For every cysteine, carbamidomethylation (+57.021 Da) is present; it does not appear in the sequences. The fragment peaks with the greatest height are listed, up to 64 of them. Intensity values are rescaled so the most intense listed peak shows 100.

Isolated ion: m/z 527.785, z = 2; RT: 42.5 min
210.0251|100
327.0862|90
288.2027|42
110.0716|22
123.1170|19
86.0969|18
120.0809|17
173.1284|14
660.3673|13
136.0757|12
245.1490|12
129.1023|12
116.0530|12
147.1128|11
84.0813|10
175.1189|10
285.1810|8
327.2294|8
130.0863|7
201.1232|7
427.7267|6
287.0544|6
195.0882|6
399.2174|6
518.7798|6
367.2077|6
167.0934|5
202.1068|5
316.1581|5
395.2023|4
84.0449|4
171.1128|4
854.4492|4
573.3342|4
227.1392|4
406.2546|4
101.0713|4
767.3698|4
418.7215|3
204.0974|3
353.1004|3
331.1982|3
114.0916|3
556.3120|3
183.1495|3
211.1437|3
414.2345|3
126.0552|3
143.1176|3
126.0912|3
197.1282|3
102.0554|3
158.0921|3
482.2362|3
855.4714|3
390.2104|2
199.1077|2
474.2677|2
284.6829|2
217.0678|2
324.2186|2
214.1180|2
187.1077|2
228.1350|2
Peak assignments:
- y2, 288.2027
- imm(H), 110.0716
- imm(L/I), 86.0969
- a2, 173.1284
- y6, 660.3673
- y1, 175.1189
- b2, 201.1232
- y8 2+, 427.7267
- y7 2+, 399.2174
- precursor-H2O 2+, 518.7798
- a4, 367.2077
- b4, 395.2023
- y8, 854.4492
- y5, 573.3342
- b8, 767.3698
- y8-H2O 2+, 418.7215
- y5-NH3, 556.3120
- y1-NH3, 158.0921
- b5, 482.2362
- y7-H2O 2+, 390.2104
- y4, 474.2677
Possible peptides:
- SLGHSVADLR	0.99
Modified residues: none | Formula: C44H75N15O15 | Share of listed intensity explained: 30% | Protein match: N-acetylglucosamine-6-phosphate deacetylase (Amdhd2, Q8JZV7) | Observed mass: 1053.555 Da | Specificity: one end was not made by the enzyme | Residues whose order the peaks leave open: S1-L2, A7-D8

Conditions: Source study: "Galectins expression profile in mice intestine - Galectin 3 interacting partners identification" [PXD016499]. The biological material was derived from Mus musculus. The sample: strain: C57BL/6; material: jejunum enterocytes. The proteins were cleaved with trypsin. Peptide fragmentation: HCD.